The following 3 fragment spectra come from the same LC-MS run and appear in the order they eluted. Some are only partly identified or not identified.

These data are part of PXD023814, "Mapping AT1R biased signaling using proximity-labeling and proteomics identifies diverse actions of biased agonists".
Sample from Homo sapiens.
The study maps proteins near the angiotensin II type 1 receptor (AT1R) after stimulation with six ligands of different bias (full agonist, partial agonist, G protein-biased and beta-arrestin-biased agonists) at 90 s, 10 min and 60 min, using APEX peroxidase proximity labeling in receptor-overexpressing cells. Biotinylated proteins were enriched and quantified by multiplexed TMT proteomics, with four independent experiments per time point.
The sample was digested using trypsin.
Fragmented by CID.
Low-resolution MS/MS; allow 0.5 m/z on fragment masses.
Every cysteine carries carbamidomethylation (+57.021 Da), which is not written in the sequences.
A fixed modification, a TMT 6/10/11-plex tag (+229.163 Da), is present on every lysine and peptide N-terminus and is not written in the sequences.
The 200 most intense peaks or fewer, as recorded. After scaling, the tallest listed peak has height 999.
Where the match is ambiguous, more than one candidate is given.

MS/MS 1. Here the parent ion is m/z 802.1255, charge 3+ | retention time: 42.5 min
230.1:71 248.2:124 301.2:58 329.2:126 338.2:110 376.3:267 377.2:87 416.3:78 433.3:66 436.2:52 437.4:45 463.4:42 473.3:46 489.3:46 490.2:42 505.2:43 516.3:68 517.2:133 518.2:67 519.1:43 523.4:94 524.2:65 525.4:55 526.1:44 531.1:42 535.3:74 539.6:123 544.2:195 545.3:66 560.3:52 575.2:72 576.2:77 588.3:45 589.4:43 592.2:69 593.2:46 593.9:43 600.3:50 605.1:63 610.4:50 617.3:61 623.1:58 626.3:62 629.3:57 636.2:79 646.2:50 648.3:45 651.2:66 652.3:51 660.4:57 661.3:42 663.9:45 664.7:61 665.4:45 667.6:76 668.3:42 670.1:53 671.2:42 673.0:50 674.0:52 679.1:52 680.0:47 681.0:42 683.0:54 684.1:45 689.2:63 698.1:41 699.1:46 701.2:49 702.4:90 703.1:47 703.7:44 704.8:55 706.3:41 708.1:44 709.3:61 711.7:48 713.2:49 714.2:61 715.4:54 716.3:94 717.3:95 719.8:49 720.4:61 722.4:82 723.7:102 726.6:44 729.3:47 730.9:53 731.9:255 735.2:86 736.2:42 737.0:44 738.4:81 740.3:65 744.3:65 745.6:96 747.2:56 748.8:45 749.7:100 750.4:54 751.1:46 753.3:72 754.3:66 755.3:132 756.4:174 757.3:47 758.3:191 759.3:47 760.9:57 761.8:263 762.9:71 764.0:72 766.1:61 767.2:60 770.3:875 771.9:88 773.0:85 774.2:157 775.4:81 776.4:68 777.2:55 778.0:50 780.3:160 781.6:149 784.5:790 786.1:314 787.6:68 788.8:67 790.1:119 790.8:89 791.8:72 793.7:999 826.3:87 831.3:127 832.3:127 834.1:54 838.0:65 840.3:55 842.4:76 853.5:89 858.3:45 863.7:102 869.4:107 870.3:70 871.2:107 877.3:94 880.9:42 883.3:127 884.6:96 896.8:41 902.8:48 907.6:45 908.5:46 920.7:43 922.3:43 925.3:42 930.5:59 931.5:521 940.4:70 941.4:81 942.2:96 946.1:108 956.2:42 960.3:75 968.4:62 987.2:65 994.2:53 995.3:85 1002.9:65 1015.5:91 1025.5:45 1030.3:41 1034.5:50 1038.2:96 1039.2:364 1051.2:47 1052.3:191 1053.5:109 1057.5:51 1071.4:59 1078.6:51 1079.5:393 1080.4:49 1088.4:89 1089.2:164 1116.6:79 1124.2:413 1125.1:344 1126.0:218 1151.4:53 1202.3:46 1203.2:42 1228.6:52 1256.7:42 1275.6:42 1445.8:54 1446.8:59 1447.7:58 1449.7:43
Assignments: none made
Top candidate: no confident match

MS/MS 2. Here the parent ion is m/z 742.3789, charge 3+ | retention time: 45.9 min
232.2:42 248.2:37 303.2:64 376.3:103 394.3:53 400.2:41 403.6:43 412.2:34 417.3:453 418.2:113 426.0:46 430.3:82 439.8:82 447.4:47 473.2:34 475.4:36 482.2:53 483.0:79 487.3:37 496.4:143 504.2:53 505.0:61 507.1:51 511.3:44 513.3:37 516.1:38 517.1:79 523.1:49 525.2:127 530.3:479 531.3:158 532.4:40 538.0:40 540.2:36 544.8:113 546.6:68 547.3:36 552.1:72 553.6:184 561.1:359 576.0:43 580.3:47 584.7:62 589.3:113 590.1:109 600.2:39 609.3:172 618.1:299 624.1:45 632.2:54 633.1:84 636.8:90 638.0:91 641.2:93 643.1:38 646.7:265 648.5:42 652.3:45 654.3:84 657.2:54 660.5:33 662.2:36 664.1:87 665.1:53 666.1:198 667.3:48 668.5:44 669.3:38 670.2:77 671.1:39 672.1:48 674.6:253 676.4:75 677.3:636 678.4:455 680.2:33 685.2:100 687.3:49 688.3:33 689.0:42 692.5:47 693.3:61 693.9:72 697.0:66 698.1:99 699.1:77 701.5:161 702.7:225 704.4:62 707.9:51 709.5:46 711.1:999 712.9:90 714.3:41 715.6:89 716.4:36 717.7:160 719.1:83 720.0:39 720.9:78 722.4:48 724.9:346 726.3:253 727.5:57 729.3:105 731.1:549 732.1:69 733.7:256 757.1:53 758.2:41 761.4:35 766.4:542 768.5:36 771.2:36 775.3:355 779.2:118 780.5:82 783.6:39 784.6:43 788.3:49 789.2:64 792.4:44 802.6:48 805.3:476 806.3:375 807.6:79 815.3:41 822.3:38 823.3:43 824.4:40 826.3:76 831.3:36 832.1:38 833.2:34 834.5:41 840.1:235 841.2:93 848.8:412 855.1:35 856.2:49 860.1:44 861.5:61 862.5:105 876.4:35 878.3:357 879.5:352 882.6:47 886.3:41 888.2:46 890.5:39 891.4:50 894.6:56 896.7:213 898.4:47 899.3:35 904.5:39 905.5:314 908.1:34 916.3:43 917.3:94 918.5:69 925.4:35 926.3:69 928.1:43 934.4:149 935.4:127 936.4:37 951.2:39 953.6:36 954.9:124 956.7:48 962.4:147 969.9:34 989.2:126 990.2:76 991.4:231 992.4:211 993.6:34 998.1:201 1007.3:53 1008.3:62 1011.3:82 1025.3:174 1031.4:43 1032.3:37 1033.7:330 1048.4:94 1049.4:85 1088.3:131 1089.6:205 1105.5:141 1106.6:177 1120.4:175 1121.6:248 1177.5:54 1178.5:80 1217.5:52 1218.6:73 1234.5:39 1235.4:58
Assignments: none made
Top candidate: not identified

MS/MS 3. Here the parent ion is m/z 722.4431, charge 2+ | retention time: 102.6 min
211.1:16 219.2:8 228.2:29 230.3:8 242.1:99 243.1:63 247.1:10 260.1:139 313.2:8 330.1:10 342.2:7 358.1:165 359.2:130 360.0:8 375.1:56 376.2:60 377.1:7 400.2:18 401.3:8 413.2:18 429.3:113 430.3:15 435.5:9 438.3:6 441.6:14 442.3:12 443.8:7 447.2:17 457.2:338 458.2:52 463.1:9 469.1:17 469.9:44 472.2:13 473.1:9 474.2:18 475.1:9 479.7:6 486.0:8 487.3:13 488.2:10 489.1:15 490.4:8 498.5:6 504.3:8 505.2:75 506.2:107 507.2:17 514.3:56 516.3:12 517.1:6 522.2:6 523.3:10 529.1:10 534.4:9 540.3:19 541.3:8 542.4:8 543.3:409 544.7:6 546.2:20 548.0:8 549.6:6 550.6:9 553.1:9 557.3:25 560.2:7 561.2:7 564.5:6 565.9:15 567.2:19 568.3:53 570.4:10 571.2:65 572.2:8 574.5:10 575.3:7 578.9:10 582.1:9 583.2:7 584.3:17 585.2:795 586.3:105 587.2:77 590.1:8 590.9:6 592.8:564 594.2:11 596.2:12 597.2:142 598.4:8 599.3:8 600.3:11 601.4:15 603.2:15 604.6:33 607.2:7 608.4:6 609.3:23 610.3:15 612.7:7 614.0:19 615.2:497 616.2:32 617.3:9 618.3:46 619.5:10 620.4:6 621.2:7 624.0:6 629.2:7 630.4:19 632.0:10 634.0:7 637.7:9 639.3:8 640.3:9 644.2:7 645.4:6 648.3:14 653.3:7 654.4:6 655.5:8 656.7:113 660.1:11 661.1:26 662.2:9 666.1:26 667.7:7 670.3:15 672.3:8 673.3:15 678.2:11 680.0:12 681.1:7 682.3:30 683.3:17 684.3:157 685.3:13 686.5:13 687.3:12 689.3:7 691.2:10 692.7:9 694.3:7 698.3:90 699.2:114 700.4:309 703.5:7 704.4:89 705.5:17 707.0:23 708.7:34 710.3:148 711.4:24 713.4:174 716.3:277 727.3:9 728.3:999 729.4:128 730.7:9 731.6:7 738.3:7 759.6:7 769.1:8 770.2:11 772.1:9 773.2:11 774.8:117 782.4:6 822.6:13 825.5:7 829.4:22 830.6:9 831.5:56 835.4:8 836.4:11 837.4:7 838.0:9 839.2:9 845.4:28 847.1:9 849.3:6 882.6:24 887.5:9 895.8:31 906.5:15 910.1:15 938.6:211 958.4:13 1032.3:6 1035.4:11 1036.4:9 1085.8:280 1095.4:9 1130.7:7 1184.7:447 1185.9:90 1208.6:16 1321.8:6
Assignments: none made
Top candidate: not identified